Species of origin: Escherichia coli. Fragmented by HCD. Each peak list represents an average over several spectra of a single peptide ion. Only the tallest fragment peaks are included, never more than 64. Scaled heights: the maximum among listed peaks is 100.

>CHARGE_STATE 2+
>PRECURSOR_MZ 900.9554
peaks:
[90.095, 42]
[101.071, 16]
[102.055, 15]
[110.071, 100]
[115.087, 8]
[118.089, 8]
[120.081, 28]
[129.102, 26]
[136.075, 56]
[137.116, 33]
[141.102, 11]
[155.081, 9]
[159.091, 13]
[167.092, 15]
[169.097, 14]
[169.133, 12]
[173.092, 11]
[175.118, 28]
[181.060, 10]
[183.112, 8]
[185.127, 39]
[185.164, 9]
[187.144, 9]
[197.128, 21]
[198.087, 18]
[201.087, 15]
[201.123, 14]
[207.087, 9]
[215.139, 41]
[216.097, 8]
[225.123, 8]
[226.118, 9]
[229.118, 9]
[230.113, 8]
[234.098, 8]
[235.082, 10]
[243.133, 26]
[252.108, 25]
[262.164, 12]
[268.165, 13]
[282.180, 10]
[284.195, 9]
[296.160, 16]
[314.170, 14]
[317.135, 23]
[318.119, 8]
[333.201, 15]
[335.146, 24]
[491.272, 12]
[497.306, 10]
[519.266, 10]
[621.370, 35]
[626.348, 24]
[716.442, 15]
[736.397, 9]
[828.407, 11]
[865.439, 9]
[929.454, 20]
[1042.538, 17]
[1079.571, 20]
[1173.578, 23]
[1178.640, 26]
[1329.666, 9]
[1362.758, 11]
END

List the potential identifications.
ELAASGVMLTSDENVVR[Label:13C(6)15N(4)]
Match probability: 0.99

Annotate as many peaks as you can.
[(185.127, "y1"), (284.195, "y2"), (497.306, "y4"), (626.348, "y5"), (828.407, "y7"), (929.454, "y8"), (1042.538, "y9"), (1173.578, "y10"), (1329.666, "y12"), (243.133, "b2"), (314.170, "b3"), (225.123, "b2-H2O"), (296.160, "b3-H2O"), (102.055, "a1"), (215.139, "a2"), (198.087, "int. ASG-H2O"), (216.097, "int. ASG"), (230.113, "int. AAS")]

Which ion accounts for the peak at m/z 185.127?
The ion at m/z 185.127 is y1, corresponding to the last residue (R), charge 1+.

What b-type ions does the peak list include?
b2 and b3.

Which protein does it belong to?
Modulator of FtsH protease HflK (hflK, P0ABC7), residues 142 to 158.

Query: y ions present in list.
y1, y2, y4, y5, y7, y8, y9, y10 and y12.